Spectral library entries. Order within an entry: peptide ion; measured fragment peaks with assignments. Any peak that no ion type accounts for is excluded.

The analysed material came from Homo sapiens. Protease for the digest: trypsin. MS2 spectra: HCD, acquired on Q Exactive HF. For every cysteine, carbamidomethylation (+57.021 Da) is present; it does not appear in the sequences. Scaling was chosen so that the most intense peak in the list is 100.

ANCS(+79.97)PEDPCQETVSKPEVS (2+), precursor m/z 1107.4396
<pre>
133.043 10 = imm(C(cam))
216.135 10 = int SK
227.103 30 = int PE
326.171 23 = int PEV
342.130 8 = int PED
346.118 9 = b3
415.140 18 = b4-98
431.214 74 = y4
454.267 7 = int KPEV
515.193 11 = int PCQE
541.300 8 = y5-18
559.310 16 = y5
646.342 41 = y6
680.825 7 = y12^2
739.211 8 = b6
745.410 16 = y7
756.262 13 = b7-98
837.213 8 = b7-17
846.458 17 = y8
851.387 20 = y15^2
854.241 35 = b7
885.895 7 = y16-98^2
965.909 8 = y17-98^2
975.498 12 = y9
1058.454 14 = p-98^2
1103.562 8 = y10
1342.621 7 = y12-18
1360.645 100 = y12
1368.422 8 = b11
1475.673 14 = y13
1550.531 8 = b13-18
1568.542 7 = b13
1701.764 35 = y15
1783.663 9 = b15
</pre>
Probability correct: 99%

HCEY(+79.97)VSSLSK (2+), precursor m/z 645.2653
<pre>
110.072 100 = imm(H)
129.103 42 = y1-18
130.087 14 = y1-17
147.113 39 = y1
216.134 22 = y2-18
234.145 44 = y2
298.097 21 = b2
434.262 10 = y4
521.293 10 = y5
576.736 10 = y9^2
596.276 15 = p-98^2
636.260 28 = p-18^2
670.169 19 = b4
769.239 17 = b5
925.294 13 = b7-18
943.304 12 = b7
992.434 15 = y8
1038.379 13 = b8-18
1056.386 11 = b8
1152.464 23 = y9
</pre>
Probability correct: 99%